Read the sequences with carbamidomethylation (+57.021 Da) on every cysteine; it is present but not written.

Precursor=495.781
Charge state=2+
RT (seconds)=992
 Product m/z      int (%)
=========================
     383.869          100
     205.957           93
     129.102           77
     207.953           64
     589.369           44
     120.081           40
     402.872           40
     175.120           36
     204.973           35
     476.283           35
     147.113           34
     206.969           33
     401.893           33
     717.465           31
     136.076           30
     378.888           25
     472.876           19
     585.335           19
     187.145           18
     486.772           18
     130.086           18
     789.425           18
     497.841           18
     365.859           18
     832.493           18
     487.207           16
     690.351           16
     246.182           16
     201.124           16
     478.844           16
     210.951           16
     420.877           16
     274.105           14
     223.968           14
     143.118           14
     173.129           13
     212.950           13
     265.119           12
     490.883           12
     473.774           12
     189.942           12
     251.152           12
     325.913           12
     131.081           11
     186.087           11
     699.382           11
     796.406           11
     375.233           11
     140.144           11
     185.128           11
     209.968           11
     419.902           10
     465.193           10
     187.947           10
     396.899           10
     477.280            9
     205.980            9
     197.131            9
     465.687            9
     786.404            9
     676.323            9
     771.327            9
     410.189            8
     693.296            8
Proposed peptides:
- EGSKLTLSR (confidence 0.90)
Modified residues: none
Calculated mass: 989.5506 Da
Bonds covered: 5 of 8
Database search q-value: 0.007
Protein match: Protein S100-A5 (S100A5, P33763)
Location: 23-31
Residues the ladder does not order: E1-S3, L7-S8
Identified fragments: 175.12 -> y1, 375.23 -> y3, 476.28 -> y4, 589.37 -> y5, 717.47 -> y6, 274.11 -> b3

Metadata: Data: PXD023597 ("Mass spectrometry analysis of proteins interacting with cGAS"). Sample organism: Homo sapiens. The sample: strain: HEK293A; material: cell lysate immunoprecipitate; extract: S-protein agarose pull-down, SDS-PAGE gel slices, trypsin digest. Protein digestion was performed with trypsin. The measurements used LTQ Orbitrap Elite as the mass spectrometer and HCD for fragmentation.